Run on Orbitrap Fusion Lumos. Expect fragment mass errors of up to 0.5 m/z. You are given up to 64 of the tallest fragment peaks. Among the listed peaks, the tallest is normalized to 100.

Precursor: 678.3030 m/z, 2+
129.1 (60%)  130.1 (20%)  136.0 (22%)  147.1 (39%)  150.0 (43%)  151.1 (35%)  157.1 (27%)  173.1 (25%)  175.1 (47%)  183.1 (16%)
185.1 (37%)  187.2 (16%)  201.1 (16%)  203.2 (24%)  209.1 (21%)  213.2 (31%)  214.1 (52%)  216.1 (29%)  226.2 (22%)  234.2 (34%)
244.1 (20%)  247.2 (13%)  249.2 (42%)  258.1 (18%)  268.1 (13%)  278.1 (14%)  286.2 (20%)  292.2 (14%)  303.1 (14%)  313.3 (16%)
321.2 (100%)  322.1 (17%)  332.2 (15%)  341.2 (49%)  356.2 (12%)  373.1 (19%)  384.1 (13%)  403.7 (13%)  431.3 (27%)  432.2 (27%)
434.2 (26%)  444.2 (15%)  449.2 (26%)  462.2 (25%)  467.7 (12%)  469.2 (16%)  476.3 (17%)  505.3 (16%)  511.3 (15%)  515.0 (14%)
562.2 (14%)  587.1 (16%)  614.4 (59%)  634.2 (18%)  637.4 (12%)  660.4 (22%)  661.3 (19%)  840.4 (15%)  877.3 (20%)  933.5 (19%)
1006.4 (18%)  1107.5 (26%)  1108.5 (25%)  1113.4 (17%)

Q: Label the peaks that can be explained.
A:
m/z 129.1: y1-H2O
m/z 147.1: y1
m/z 216.1: y2-H2O
m/z 234.2: y2
m/z 249.2: b2
m/z 321.2: y3
m/z 332.2: b3-H2O
m/z 434.2: y4
m/z 505.3: y5
m/z 634.2: y6
m/z 877.3: y8
m/z 1006.4: y9
m/z 1107.5: y10

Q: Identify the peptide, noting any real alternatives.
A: TM(ox)TEDQEALSSK
Probability: 99%

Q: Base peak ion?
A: That's y3 at m/z 321.2, in other words the last 3 residues (SSK), charge 1+.

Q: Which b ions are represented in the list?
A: b2.

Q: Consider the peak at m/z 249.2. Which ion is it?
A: The identity of the m/z 249.2 peak is b2: the first 2 residues (TM), charge 1+.

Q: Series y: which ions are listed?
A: y1, y2, y3, y4, y5, y6, y8, y9 and y10.